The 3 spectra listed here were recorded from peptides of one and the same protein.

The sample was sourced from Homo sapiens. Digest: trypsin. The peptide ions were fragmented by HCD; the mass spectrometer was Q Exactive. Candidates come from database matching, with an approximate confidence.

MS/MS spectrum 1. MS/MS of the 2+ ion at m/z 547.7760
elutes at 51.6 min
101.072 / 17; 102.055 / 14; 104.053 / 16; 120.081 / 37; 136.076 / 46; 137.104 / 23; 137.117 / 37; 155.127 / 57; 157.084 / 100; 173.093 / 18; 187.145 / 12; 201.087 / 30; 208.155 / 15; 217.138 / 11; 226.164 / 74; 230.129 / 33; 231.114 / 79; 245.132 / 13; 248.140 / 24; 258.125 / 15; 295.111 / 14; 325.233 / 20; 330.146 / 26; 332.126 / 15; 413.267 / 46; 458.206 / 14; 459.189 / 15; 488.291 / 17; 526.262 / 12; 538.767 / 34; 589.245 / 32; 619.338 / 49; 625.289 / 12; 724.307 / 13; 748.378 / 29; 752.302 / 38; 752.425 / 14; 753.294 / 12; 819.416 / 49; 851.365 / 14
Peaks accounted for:
mz,ion
155.13,y1 +K[Label:13C(6)15N(2)]
226.16,y2 +A
325.23,y3 +V
619.34,y5 +MY
748.38,y6 +E
819.42,y7 +A
137.12,y1-H2O
208.16,y2-H2O
258.13,b2-H2O
330.15,b3-NH3
458.21,b4-H2O
459.19,b4-NH3
589.25,b5-H2O
752.30,b6-H2O
753.29,b6-NH3
101.07,a1
248.14,a2
538.77,p-H2O^2
173.09,int AE-CO
201.09,int AE
295.11,int MY
332.13,int AEM
102.06,E immonium
104.05,M immonium
120.08,F immonium
136.08,Y immonium
Top candidate: QFAEMYVAK[Label:13C(6)15N(2)]
Estimated probability: 0.99
Runners-up: none

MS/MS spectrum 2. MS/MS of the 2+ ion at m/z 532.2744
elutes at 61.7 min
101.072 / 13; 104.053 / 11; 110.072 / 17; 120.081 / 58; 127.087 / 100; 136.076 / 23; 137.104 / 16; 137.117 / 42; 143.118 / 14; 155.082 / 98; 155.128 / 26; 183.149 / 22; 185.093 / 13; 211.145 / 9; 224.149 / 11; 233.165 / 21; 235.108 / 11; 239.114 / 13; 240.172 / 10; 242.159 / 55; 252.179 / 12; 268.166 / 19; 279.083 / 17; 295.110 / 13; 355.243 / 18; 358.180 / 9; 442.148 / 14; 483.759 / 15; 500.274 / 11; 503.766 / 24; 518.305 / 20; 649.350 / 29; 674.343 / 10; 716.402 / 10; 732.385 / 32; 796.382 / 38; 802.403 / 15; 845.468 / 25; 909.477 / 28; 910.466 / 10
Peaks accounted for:
mz,ion
155.13,y1 +K[Label:13C(6)15N(2)]
242.16,y2 +S
355.24,y3 +I
518.31,y4 +Y
649.35,y5 +M
796.38,y6 +M[Oxidation]
909.48,y7 +L
503.77,y8^2 +P
155.08,b2 +GP
268.17,b3 +L
137.12,y1-H2O
224.15,y2-H2O
732.39,y6-CH4SO
845.47,y7-CH4SO
127.09,a2
240.17,a3
500.27,p-CH4SO^2
183.15,int PL-CO
211.15,int PL
279.08,int M[Oxidation]M
295.11,int MY
358.18,int PLM[Oxidation]
442.15,int M[Oxidation]MY
104.05,M immonium
136.08,Y immonium
Top candidate: GPLM[Oxidation]MYISK[Label:13C(6)15N(2)]
Estimated probability: 0.95
Runners-up: none

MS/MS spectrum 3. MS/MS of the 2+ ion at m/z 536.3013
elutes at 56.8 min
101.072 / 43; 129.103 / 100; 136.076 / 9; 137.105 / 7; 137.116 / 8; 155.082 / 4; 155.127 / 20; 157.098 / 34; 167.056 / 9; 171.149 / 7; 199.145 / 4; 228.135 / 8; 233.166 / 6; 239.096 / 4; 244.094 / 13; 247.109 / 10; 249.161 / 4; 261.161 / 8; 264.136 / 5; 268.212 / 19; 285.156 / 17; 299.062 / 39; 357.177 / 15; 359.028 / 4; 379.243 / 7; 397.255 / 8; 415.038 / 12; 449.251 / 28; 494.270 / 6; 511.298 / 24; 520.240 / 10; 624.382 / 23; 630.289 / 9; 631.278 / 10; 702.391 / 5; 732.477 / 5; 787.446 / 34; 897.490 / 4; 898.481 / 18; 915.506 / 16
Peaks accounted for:
mz,ion
155.13,y1 +K[Label:13C(6)15N(2)]
268.21,y2 +I
397.26,y3 +E
511.30,y4 +N
624.38,y5 +L
787.45,y6 +Y
915.51,y7 +Q
157.10,b2 +GV
285.16,b3 +Q
137.12,y1-H2O
379.24,y3-H2O
494.27,y4-NH3
897.49,y7-H2O
898.48,y7-NH3
449.25,y7-H2O^2
129.10,a2
228.14,int VQ
244.09,int NE
357.18,int LNE
520.24,int YLNE
101.07,Q immonium
136.08,Y immonium
Top candidate: GVQYLNEIK[Label:13C(6)15N(2)]
Estimated probability: 0.99
Runners-up: none

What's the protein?
Elongation factor 2 (EEF2, P13639).

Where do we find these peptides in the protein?
QFAEMYVAK (227-235), GPLMMYISK (392-400), GVQYLNEIK (668-676).

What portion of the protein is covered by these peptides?
Covered: 27 of 858 residues = 3%.